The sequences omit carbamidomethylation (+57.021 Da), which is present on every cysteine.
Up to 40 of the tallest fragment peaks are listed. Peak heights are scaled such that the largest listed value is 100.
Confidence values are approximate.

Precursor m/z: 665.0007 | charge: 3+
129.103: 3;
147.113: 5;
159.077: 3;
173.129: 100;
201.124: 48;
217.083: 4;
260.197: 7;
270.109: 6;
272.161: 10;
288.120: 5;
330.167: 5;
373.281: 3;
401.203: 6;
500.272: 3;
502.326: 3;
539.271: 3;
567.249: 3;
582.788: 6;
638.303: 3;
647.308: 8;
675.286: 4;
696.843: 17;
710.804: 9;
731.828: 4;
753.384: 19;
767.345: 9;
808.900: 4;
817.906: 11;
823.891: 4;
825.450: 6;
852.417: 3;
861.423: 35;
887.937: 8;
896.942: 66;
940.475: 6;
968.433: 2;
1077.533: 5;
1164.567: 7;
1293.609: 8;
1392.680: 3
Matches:
  SLASELVESHDGHEEIIK 99%
Modifications: none
Elemental formula: C85H137N23O32
Theoretical neutral mass: 1991.9800 Da
Mass error: +0.1 ppm
Explained intensity: 92%
Cleavages seen: 14 of 17
Fragment assignments: 147.113 y1 +K, 260.197 y2 +I, 373.281 y3 +I, 502.326 y4 +E, 825.450 y7 +GHE, 940.475 y8 +D, 1077.533 y9 +H, 539.271 y9^2, 1164.567 y10 +S, 582.788 y10^2, 1293.609 y11 +E, 647.308 y11^2, 1392.680 y12 +V, 696.843 y12^2, 753.384 y13^2 +L, 817.906 y14^2 +E, 861.423 y15^2 +S, 896.942 y16^2 +A, 201.124 b2 +SL, 272.161 b3 +A, 129.103 y1-18, 638.303 y11-18^2, 808.900 y14-18^2, 852.417 y15-18^2, 887.937 y16-18^2, 173.129 a2, 159.077 int(AS), 217.083 int(SE), 270.109 int(ASE-18), 288.120 int(ASE), 330.167 int(SEL), 401.203 int(LASE)

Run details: Sample source (organism): Homo sapiens. Ions fragmented via HCD.